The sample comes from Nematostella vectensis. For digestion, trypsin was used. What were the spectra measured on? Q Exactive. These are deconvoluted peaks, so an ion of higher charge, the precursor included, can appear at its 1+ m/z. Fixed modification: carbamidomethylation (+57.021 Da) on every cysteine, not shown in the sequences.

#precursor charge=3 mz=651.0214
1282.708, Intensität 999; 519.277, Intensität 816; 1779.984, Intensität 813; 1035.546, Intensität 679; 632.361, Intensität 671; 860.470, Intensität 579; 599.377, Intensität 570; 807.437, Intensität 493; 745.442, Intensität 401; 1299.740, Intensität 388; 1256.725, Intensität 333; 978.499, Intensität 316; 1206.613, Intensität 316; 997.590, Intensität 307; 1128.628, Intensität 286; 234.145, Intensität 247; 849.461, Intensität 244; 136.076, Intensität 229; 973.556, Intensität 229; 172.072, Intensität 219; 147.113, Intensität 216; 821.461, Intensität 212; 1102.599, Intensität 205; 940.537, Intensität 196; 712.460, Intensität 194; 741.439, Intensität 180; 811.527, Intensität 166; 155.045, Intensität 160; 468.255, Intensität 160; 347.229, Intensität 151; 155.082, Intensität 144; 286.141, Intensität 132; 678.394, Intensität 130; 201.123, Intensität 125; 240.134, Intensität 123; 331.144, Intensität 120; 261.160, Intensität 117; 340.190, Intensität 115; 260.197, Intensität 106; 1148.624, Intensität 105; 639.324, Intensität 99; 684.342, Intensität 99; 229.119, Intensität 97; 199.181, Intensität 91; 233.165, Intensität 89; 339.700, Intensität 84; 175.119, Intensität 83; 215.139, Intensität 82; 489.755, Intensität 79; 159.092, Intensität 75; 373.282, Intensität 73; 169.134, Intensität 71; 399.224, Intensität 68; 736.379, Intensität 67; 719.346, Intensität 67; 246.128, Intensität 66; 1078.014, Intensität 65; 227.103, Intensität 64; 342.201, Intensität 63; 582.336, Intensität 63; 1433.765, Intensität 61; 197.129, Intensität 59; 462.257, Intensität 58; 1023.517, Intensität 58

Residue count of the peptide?
Residues: 18.

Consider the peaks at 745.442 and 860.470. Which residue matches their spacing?
Subtraction gives 115.028, which matches the residue mass of aspartate (D) (115.027).

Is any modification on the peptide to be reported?
No modification to report.

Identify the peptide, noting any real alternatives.
GNPVRDPIELDLIGDISK (prob. 0.99)

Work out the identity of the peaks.
mz,ion
147.113,y1
155.045,b2-NH3
169.134,internal PV-CO
172.072,b2
197.129,internal PV
201.123,internal IS
229.119,internal LD
234.145,y2
286.141,internal IGD
342.201,internal LDL
347.229,y3
399.224,internal DLIG
462.257,y4
468.255,internal PVRD
489.755,b9(2+)
519.277,y5
632.361,y6
639.324,b6
678.394,internal PVRDPI
719.346,b7-NH3
736.379,b7
745.442,y7
821.461,a8
849.461,b8
860.470,y8
973.556,y9
978.499,b9
1102.599,y10
1206.613,b11
1779.984,y16

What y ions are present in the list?
y1, y2, y3, y4, y5, y6, y7, y8, y9, y10 and y16.